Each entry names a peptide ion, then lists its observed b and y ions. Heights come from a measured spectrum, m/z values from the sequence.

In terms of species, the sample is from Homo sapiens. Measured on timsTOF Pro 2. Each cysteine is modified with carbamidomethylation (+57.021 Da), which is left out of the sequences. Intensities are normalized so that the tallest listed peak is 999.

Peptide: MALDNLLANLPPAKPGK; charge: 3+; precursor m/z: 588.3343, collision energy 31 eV
203.085	190	b2
301.187	278	y3
431.196	176	b4
545.239	63	b5
597.372	429	y6
658.323	305	b6
694.425	999	y7
771.407	223	b7
807.509	259	y8
816.478	300	y16++
842.444	129	b8
921.552	261	y9
956.487	339	b9
992.589	228	y10
1069.571	171	b10

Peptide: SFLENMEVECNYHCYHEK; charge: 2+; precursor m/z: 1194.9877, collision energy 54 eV
276.155	253	y2
413.214	427	y3
477.234	448	b4
576.278	423	y4
722.318	315	b6
736.308	999	y5
851.360	162	b7
873.367	203	y6
950.429	390	b8
1150.474	406	y8
1439.547	224	y10
1538.615	104	y11

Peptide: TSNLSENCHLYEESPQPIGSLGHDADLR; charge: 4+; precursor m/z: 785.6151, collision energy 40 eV
288.203	999	y2
474.267	456	y4
503.246	511	b5
520.760	543	y10++
589.294	100	y5
625.828	461	y12++
738.384	488	y14++
783.374	547	y7
896.458	461	y8
910.942	516	y17++
983.490	452	y9
992.474	278	y18++
1040.512	780	y10
1043.421	278	b9
1153.596	274	y11
1250.649	265	y12
1378.707	260	y13

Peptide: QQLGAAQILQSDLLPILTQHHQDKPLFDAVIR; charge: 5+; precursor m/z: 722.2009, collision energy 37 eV
458.309	421	y4
498.267	336	b5
569.304	392	b6
573.336	283	y5
697.363	999	b7
719.894	417	y12++
720.404	493	y6
788.423	324	y13++
810.447	311	b8
833.488	360	y7
902.976	315	y15++
923.531	214	b9
930.541	279	y8
1058.636	384	y9
1064.587	890	y18++
1121.129	631	y19++
1173.663	255	y10

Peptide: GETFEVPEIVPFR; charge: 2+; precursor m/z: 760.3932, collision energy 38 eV
288.119	200	b3
419.240	248	y3
518.309	267	y4
564.230	251	b5
663.298	441	b6
760.351	216	b7
760.435	155	y6
857.488	999	y7
956.556	142	y8
1085.599	315	y9
1101.546	176	b10
1232.667	184	y10

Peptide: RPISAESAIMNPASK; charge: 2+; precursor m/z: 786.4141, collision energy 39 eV
234.145	999	y2
402.235	740	y4
525.314	538	b5
647.318	859	y6
654.357	426	b6
760.402	412	y7
812.426	538	b8
918.471	321	y9
925.510	265	b9
1056.551	433	b10
1170.594	580	b11